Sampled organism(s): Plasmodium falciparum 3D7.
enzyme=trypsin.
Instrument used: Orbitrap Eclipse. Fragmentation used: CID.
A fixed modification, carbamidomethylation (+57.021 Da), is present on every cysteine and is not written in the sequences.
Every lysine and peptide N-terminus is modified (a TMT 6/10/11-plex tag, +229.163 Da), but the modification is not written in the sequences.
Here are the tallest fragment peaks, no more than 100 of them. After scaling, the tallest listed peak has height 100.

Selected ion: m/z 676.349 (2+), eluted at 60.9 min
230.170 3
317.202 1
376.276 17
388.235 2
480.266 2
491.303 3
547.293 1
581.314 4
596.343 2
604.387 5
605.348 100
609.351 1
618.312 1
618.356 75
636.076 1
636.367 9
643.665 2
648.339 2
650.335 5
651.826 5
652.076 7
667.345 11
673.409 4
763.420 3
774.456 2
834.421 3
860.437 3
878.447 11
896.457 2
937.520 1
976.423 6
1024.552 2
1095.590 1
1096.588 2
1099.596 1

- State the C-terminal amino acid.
  Lysine, i.e. K.

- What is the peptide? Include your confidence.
  SYTS[Phospho]IDK
Match confidence: 99%

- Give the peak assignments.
  230.170  intact tag
317.202  b1
376.276  y1
480.266  b2
491.303  y2
581.314  b3
604.387  y3
650.335  b4-98
667.345  p-18^2
673.409  y4-98
763.420  b5-98
774.456  y5-98
878.447  b6-98
937.520  y6-98
976.423  b6